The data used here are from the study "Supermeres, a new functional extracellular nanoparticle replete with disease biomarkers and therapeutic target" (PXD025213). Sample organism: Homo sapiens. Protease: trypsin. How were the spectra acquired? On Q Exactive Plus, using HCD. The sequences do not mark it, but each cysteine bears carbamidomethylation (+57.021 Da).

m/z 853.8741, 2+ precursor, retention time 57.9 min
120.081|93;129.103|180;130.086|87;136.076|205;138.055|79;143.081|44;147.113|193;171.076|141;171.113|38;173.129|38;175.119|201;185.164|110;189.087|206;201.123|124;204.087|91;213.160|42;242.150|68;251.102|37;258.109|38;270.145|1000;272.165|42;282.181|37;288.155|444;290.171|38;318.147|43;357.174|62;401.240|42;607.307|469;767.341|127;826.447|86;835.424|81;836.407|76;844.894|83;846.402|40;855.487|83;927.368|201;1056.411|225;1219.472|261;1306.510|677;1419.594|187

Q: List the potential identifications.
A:
1. STVISYECCPGYE[Methyl]K (0.90)

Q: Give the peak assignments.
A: y1-H2O = 129.103; y1-NH3 = 130.086; imm Y = 136.076; y1 = 147.113; b2-H2O = 171.076; internal TV-CO = 173.129; internal VI-CO = 185.164; b2 = 189.087; internal TV = 201.123; internal VI = 213.160; internal SY = 251.102; b3-H2O = 270.145; y2-H2O = 272.165; b3 = 288.155; y2 = 290.171; internal PGY = 318.147; b4 = 401.240; y5 = 607.307; y6 = 767.341; y7 = 927.368; y8 = 1056.411; y9 = 1219.472; y10 = 1306.510; y11 = 1419.594